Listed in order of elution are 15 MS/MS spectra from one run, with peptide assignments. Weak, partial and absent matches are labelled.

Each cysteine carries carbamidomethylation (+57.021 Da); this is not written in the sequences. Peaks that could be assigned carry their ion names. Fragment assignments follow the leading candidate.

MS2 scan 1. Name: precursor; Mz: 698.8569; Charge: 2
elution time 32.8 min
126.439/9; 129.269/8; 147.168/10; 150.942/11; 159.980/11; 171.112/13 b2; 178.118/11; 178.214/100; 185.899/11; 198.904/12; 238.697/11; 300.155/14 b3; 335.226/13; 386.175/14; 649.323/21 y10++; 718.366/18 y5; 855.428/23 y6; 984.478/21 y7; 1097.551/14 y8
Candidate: VAEIEHAEK(+114.04)EK
Reliability: 85%
Runners-up: VAEIEHAEKEK(+114.04) (confidence 15%)
These differ only in where the modification sits.
Explained intensity: 36%
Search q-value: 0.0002
Measured neutral mass: 1395.699 Da

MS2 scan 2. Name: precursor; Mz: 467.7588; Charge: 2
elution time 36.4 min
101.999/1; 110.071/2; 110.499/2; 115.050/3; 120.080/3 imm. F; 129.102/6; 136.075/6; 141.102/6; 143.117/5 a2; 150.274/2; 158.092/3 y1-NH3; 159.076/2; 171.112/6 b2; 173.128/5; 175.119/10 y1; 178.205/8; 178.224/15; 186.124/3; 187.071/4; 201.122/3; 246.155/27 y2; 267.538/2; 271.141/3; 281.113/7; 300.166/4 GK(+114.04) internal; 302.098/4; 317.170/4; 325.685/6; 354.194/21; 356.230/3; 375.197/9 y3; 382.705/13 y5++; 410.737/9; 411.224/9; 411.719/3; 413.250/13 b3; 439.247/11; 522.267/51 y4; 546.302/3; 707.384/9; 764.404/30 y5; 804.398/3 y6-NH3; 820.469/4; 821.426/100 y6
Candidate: IGK(+114.04)FEAR
Reliability: 99%
Explained intensity: 63%
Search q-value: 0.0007
Measured neutral mass: 933.503 Da

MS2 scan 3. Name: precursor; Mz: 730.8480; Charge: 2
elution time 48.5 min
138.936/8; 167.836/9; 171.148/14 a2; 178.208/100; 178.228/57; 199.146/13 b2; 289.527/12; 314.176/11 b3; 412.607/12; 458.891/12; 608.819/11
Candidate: VVDLM(+15.99)AHMASK(+114.04)E
Reliability: 30%
Runners-up: VVDLMAHM(+15.99)ASK(+114.04)E (confidence 30%)
These differ only in where the modification sits.
Measured neutral mass: 1459.681 Da

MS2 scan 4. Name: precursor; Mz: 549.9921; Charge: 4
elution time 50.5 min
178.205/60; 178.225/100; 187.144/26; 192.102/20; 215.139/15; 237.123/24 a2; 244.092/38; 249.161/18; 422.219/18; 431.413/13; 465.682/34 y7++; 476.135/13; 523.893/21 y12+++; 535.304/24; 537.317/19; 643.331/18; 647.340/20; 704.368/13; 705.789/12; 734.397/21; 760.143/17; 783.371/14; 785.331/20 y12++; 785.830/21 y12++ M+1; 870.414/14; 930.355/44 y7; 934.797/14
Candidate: YTIYSPK(+114.04)DGQPCMDHDR
Reliability: 60%
Measured neutral mass: 2195.939 Da

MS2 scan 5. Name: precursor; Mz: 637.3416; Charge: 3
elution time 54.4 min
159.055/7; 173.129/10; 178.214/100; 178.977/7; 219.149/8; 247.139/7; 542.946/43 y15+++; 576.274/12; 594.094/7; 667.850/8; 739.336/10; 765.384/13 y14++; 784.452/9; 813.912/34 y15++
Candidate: LGLPGDEVDNK(+114.04)VKGAAGR
Reliability: 30%
Runners-up: LGLPGDEVDNKVK(+114.04)GAAGR (confidence 25%)
These differ only in where the modification sits.
Measured neutral mass: 1909.003 Da

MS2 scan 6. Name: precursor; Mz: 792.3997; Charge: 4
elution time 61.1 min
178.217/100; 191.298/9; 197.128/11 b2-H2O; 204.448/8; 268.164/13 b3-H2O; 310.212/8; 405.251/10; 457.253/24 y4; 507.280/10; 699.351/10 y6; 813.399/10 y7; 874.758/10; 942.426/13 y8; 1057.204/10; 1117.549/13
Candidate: ITAFLSSSKPYTEAASSK(+114.04)QLENQNPQGR
Reliability: 30%
Runners-up: ITAFLSSSK(+114.04)PYTEAASSKQLENQNPQGR (confidence 30%)
These differ only in where the modification sits.
Measured neutral mass: 3165.570 Da

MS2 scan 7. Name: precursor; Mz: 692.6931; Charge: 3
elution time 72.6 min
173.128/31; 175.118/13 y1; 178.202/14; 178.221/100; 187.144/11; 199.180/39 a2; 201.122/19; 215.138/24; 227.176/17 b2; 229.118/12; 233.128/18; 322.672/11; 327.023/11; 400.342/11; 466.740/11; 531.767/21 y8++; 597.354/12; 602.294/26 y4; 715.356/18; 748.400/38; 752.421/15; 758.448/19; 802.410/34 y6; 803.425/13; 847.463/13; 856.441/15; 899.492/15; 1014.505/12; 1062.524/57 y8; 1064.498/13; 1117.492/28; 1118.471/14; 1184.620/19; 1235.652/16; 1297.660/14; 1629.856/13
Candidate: LITK(+114.04)DLSEPYSIYTYR
Reliability: 90%
Explained intensity: 27%
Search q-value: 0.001
Measured neutral mass: 2075.057 Da

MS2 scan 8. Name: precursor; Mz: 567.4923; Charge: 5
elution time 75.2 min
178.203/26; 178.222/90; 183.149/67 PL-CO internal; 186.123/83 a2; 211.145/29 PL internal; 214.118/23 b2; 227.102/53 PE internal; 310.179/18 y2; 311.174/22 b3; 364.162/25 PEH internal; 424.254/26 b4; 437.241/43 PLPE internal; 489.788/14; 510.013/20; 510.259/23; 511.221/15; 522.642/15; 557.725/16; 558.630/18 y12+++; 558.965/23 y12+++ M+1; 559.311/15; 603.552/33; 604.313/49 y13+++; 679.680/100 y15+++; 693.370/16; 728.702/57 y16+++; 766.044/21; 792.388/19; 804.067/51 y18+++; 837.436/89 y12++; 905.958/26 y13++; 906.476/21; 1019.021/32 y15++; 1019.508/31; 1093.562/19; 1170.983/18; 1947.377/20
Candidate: NVPLPEFPEHPFQEEHLK(+114.04)QLYK
Reliability: 90%
Explained intensity: 66%
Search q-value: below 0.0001
Measured neutral mass: 2832.425 Da

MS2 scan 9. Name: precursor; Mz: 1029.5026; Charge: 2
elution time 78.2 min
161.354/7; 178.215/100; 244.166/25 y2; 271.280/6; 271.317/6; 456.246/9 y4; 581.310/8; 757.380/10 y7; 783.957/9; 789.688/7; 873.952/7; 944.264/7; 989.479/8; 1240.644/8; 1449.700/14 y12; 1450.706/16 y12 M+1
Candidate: AAYFGVYDTAK(+114.04)GMLPDPK
Reliability: 60%
Measured neutral mass: 2056.991 Da

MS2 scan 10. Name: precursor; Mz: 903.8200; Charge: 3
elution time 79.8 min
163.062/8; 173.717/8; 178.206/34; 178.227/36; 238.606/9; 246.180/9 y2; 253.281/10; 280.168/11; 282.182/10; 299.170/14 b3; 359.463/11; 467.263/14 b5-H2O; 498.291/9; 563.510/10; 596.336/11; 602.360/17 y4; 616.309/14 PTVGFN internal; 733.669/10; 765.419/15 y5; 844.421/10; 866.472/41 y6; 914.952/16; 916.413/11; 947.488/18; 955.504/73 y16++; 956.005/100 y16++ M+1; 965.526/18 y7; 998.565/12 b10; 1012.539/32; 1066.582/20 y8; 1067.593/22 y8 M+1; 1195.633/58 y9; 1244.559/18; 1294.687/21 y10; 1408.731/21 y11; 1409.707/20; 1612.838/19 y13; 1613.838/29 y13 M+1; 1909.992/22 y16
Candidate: LGQSVTTIPTVGFNVETVTYK(+114.04)NVK
Reliability: 99%
Explained intensity: 64%
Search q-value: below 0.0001
Measured neutral mass: 2708.438 Da

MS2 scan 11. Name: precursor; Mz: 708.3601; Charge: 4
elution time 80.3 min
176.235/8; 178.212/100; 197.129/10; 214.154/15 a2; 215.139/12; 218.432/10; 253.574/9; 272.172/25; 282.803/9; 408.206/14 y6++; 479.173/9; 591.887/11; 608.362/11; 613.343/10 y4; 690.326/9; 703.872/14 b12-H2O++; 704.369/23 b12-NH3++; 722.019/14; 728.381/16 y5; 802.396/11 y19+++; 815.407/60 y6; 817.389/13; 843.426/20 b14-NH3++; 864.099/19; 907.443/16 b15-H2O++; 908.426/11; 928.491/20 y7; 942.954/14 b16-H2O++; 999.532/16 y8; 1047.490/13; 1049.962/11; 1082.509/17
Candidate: QLALK(+114.04)AFTHTAQYDEAISDYFRK
Reliability: 90%
Explained intensity: 44%
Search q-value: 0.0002
Measured neutral mass: 2829.411 Da

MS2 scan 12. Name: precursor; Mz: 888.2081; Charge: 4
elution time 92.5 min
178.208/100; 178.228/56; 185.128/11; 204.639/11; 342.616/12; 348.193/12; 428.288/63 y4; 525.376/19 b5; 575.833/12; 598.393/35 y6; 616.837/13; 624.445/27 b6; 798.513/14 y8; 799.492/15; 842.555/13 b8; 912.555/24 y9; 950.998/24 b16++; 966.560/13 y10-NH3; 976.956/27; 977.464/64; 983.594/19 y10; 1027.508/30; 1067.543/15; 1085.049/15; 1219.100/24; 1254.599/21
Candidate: KAILVVFANK(+114.04)QDMEQAMTSSEMANSLGLPALK
Reliability: 90%
Explained intensity: 36%
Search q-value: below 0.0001
Measured neutral mass: 3548.803 Da

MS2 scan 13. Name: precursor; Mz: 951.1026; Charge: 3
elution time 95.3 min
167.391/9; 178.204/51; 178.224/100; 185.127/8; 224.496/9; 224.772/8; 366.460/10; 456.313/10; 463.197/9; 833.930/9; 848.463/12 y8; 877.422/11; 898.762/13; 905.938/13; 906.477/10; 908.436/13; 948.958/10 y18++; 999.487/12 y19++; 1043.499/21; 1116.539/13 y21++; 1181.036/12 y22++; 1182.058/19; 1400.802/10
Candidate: SCSGVEFSTSGSSNTDTGK(+114.04)VTGTLETK
Reliability: 50%
Runners-up: SCSGVEFSTSGSSNTDTGKVTGTLETK(+114.04) (confidence 10%)
These differ only in where the modification sits.
Measured neutral mass: 2850.286 Da

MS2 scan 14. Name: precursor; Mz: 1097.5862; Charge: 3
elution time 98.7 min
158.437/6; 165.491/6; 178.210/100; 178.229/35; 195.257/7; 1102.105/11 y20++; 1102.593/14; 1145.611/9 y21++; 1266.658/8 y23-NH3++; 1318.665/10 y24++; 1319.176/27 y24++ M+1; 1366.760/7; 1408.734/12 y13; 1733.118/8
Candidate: LSLDLLSQMSPGDLAK(+114.04)VGVSEAGLQHEILR
Reliability: 60%
Measured neutral mass: 3289.737 Da

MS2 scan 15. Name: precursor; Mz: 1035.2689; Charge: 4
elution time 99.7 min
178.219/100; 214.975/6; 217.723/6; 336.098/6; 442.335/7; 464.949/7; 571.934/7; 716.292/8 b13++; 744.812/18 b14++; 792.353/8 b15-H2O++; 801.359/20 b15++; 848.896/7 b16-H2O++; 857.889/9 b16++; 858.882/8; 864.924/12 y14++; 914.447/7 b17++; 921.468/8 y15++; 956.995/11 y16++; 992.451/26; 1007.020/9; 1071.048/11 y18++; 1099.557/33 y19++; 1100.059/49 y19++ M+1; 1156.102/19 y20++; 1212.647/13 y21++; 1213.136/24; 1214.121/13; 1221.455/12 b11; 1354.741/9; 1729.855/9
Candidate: SANYCHTSQGDPIGLILLGEVALGNMYELK(+114.04)HASHISK
Reliability: 75%
Runners-up: SANYCHTSQGDPIGLILLGEVALGNMYELKHASHISK(+114.04) (confidence 15%)
These differ only in where the modification sits.
Measured neutral mass: 4137.046 Da

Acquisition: Sample organism: Homo sapiens. The sample: strain: HEK293T; material: cells; genotype: mysterin RING finger mutant (H4014N) overexpression; extract: K-ε-GG ubiquitin remnant peptide enrichment. Protease used: trypsin. Setup: Orbitrap Fusion Lumos, HCD.